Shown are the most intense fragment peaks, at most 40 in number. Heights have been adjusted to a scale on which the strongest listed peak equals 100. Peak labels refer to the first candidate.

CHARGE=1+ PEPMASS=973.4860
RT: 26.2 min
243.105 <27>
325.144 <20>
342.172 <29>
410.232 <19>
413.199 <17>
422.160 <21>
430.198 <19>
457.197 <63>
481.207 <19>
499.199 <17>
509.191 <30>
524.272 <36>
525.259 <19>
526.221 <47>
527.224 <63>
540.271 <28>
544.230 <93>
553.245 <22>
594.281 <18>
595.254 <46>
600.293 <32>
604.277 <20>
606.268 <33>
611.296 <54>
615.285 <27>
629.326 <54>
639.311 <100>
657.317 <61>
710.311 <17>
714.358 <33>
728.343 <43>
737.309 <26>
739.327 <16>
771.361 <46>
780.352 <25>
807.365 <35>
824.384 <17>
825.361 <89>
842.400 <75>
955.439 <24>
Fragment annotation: b2 at 243.105, b3 at 342.172, b4 at 457.197, b5-18 at 526.221, b5 at 544.230, y6-17 at 615.285, a6 at 629.326, b6-18 at 639.311, b6 at 657.317, y7-17 at 714.358, b7 at 771.361, b8-18 at 824.384, b8-17 at 825.361, b8 at 842.400
Proposed sequence: NQVDSINAL
Probability: 0.99
Modified residues: none | Chemical formula: C40H68N12O16 | Precursor mass error: -9.1 ppm | Cleavages seen: 7 of 8 | Protein's organism: Homo sapiens | Order not fixed by the main ion series: N1-Q2

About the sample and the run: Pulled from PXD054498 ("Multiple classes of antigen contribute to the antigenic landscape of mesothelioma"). The origin of the sample is Homo sapiens. Experimental condition: material: pleural effusion cells; clinical group: epithelioid malignant pleural mesothelioma; extract: HLA class I peptides (W6/32 immunoprecipitation). These are peptides measured without any protease digest. Instrument: Bruker Daltonics timsTOF series.